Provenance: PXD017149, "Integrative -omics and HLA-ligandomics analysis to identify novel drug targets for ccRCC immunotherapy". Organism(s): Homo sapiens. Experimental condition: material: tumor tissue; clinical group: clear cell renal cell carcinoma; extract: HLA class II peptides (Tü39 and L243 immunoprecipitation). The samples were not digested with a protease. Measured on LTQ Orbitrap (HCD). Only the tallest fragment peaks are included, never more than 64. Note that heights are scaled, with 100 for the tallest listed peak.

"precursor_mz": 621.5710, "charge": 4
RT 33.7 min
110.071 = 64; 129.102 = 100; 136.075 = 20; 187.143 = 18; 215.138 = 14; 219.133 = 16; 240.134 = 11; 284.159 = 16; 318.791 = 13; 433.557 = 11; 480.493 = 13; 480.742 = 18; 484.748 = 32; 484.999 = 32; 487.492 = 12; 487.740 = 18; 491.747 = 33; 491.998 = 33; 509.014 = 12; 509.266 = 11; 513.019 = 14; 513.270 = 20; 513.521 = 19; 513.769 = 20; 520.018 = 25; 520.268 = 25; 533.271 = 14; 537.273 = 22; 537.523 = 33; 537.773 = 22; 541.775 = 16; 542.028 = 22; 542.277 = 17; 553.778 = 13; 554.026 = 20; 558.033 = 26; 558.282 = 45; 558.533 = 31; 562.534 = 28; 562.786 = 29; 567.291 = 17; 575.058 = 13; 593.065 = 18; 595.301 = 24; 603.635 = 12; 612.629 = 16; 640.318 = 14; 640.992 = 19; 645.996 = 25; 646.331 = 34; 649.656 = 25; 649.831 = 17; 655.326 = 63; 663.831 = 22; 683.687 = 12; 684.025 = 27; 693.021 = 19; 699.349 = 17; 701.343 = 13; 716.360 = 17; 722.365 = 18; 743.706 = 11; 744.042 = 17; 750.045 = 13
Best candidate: KENGGARLAEYHAKATEHLSTLS 0.90
Molecular formula: C106H171N33O36 | Precursor error: -0.6 ppm | Bonds covered: 8 of 22 | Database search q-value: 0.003 | Protein match: Apolipoprotein A-I (APOA1, P02647) | Taxon: Homo sapiens | Observed mass: 2482.255 Da
Assignments:
- Imm-H, 110.071
- Imm-Y, 136.075
- y2, 219.133
- b2-18, 240.134
- b14^3, 509.266
- b10^2, 513.769
- b11^2, 595.301
- b18^3, 655.326
- b12^2, 663.831
- b19^3, 693.021
- b13^2, 699.349